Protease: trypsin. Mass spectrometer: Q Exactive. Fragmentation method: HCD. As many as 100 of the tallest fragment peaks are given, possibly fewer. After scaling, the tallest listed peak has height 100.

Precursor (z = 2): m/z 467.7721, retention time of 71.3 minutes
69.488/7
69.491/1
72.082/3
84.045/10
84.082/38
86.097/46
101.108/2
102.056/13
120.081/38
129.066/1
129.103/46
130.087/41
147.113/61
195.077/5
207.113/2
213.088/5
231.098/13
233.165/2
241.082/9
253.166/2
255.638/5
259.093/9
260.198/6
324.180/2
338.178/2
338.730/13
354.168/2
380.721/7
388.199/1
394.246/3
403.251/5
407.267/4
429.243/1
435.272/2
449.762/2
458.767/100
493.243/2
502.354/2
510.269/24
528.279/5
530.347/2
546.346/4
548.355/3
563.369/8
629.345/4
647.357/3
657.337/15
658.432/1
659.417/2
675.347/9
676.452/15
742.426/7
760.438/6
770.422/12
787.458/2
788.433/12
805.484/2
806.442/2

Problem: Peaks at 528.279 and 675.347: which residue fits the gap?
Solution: Spacing 147.068 -> phenylalanine (F), residue mass 147.068.

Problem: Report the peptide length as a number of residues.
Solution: 7 residues.

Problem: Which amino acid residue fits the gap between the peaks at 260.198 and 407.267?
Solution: The match is phenylalanine (F): gap 147.069, residue mass 147.068.

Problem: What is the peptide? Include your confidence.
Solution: EEIRFLK
Est. probability: 99%

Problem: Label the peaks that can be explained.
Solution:
- precursor-H2O^2, 458.767
- y1, 147.113
- imm(L/I), 86.097
- y1-H2O, 129.103
- y1-NH3, 130.087
- imm(K-NH3), 84.082
- imm(F), 120.081
- b4-H2O, 510.269
- b5-H2O, 657.337
- y5, 676.452
- y5^2, 338.730
- a1, 102.056
- a2, 231.098
- b6-H2O, 770.422
- b6, 788.433
- imm(E-H2O), 84.045
- b5, 675.347
- b2, 259.093
- b2-H2O, 241.082
- y4, 563.369
- y2, 260.198
- a6, 760.438
- b4, 528.279
- y6^2, 403.251
- b4-H2O^2, 255.638
- y3, 407.267
- y4-NH3, 546.346
- a5, 647.357
- y6-H2O^2, 394.246
- IRFL internal, 530.347
- b3-H2O, 354.168
- imm(K), 101.108
- b5^2, 338.178

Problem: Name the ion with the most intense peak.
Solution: mz=458.767; ion=precursor-H2O^2; description=the whole peptide after loss of water